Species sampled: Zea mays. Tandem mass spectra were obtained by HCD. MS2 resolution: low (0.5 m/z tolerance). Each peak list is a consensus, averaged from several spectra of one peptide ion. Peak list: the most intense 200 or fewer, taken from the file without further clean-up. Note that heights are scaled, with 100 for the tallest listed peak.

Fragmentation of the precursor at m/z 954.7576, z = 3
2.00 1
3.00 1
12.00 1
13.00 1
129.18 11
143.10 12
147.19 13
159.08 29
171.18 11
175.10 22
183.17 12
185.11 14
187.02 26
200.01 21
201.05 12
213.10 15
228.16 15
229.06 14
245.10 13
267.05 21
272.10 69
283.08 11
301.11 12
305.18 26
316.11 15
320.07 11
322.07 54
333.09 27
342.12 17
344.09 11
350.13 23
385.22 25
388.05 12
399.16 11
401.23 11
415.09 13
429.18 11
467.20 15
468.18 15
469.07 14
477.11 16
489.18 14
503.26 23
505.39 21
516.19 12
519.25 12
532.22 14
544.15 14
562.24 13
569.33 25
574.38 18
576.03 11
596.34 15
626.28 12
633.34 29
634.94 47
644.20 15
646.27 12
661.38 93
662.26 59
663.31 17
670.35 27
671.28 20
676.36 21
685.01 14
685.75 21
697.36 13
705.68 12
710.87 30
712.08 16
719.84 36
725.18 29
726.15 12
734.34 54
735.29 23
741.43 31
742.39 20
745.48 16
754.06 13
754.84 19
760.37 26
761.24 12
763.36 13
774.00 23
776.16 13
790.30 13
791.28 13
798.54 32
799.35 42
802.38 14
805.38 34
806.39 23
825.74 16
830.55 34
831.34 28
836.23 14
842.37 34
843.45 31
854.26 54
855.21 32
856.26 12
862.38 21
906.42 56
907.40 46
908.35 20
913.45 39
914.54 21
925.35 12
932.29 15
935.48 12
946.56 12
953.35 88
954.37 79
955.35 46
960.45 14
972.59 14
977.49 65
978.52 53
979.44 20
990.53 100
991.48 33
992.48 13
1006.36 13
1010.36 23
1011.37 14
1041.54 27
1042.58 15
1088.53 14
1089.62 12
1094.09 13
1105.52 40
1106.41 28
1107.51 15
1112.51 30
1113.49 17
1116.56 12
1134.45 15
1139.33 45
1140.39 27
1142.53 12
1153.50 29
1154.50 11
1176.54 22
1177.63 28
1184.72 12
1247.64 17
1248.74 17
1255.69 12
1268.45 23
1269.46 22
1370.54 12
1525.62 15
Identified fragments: y1+ at 175.10 | b2+ at 267.05 | y2+ at 272.10 | b3-H2O+ at 320.07 | y3+ at 385.22 | b4+ at 467.20 | b8++ at 477.11 | y4+ at 532.22 | y5+ at 633.34 | b11++ at 634.94 | b13-H2O++ at 719.84 | b6+ at 725.18 | b6+ M+1 at 726.15 | y6+ at 734.34 | y6+ M+1 at 735.29 | y7+ at 805.38 | b7-H2O+ at 836.23 | b7+ at 854.26 | b7+ M+1 at 855.21 | y17++ at 862.38 | y8+ at 906.42 | a8+ at 925.35 | y9-NH3+ at 960.45 | y9+ at 977.49 | b9+ at 1010.36 | b9+ M+1 at 1011.37 | y10-H2O+ at 1088.53 | y10-H2O+ M+1 at 1089.62 | y22++ at 1134.45 | b10+ at 1139.33 | b10+ M+1 at 1140.39 | y11+ at 1177.63 | b11+ at 1268.45 | b11+ M+1 at 1269.46
Peptide candidates:
#1 HEAEEEEVGEETSSAAAQ[+0.9840]ATATTM[+15.9949]LPR [firm, 99%]
PTMs: deamidation on Q18 and oxidation on M24; Chemical formula: C115H184N32O51S; Calculated monoisotopic mass: 2861.2509 Da; Intensity explained: 27%; Bonds covered: 19 of 26